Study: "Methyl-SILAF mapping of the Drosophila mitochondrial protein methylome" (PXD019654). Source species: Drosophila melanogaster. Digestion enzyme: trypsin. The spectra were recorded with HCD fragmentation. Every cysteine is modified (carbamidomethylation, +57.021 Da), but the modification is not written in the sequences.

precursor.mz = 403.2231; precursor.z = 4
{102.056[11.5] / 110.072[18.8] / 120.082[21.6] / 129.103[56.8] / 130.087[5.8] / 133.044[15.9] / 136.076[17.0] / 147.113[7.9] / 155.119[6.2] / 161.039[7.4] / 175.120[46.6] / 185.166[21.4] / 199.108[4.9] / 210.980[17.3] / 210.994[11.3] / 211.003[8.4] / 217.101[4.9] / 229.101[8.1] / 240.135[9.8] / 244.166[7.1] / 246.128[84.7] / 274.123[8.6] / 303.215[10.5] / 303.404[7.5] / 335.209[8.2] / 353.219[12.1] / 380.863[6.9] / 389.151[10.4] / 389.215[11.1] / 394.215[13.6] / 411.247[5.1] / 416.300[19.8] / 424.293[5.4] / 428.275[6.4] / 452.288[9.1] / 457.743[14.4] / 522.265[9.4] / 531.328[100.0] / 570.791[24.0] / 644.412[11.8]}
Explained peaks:
y1 +R 175.120
y3 +PR 428.275
y5++ +WY 389.215
y6++ +H 457.743
y7++ +E 522.265
y8++ +P 570.791
y8+++ 380.863
y3-NH3 411.247
b2-H2O 240.135
b3-H2O 353.219
b4-H2O 452.288
a1 102.056
H immonium 110.072
Y immonium 136.076
Possible peptides:
- EKLVPEHWYPRR | confident
Modified residues: none
Formula: C75H112N22O18
Mass error: +6.7 ppm
Share of listed intensity explained: 29%
Bond coverage: 6 of 11
Neutral mass: 1608.863 Da
Residues whose order the peaks leave open: E1-V4, W8-Y9, P10-R11